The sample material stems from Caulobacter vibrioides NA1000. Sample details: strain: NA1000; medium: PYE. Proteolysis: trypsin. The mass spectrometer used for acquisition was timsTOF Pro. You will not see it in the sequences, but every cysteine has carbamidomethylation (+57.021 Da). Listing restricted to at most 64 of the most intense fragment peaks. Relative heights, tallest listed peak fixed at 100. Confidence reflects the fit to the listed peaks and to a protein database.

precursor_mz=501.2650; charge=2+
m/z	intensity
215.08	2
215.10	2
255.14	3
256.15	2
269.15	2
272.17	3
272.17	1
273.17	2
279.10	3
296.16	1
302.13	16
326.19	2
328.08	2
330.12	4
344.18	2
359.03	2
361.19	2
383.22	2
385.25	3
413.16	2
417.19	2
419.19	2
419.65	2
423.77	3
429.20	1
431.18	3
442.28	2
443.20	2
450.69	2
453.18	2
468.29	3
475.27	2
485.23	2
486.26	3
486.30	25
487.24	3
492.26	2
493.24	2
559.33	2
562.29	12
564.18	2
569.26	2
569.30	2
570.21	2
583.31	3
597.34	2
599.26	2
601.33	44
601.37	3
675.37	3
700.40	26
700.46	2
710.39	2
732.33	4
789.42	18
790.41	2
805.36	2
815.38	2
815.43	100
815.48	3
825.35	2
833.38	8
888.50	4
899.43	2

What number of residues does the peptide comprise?
The peptide has 9 residues.

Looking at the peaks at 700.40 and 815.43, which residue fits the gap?
A difference of 115.03 is observed; it matches aspartate (D), residue mass 115.03.

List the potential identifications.
SVDVDTIPR, probability 99%

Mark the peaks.
y7 815.43
y5 601.33
y6 700.40
y4 486.30
b3 302.13
y2-NH3 255.14
y5-H2O 583.31
y4-H2O 468.29
y3 385.25
internal DVDT 431.18
p-H2O²⁺ 492.26
b6-H2O 599.26
internal VD 215.10
y2 272.17
internal VDVD 429.20

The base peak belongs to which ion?
Peak m/z 815.43 -> y7: the last 7 residues (DVDTIPR), charge 1+.

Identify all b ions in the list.
b3.

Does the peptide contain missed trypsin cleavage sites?
No, none.